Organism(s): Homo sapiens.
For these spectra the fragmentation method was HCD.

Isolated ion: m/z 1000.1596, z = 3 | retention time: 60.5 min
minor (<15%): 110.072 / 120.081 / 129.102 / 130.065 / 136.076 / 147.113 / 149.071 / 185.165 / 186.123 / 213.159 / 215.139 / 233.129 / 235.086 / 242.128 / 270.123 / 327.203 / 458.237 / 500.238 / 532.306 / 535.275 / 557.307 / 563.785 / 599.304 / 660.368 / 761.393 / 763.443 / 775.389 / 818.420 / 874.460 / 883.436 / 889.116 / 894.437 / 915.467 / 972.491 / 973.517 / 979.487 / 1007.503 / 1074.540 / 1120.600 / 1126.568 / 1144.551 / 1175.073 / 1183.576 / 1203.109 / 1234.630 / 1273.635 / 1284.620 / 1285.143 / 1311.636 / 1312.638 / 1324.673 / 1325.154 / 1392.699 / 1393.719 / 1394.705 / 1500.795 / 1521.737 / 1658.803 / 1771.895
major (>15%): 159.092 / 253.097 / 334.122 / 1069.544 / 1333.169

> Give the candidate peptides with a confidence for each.
WM[Oxidation]PYGSLYNVLHEGTNFVVDQSQAVK - 0.90

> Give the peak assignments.
| m/z | ion |
|---|---|
| 110.072 | immonium H |
| 120.081 | immonium F |
| 129.102 | y(1)-H2O |
| 136.076 | immonium Y |
| 147.113 | y(1) |
| 159.092 | immonium W |
| 185.165 | VL-CO internal |
| 213.159 | VL internal |
| 270.123 | b(2)-CH4SO |
| 327.203 | NVL internal |
| 334.122 | b(2) |
| 532.306 | y(5) |
| 660.368 | y(6) |
| 761.393 | y(14)++ |
| 775.389 | y(7) |
| 874.460 | y(8) |
| 889.116 | y(24)+++ |
| 973.517 | y(9) |
| 1074.540 | y(19)++ |
| 1120.600 | y(10) |
| 1203.109 | y(22)++ |
| 1234.630 | y(11) |
| 1284.620 | y(23)++ |
| 1324.673 | y(24)-NH3++ |
| 1333.169 | y(24)++ |
| 1392.699 | y(13) |
| 1521.737 | y(14) |
| 1658.803 | y(15) |
| 1771.895 | y(16) |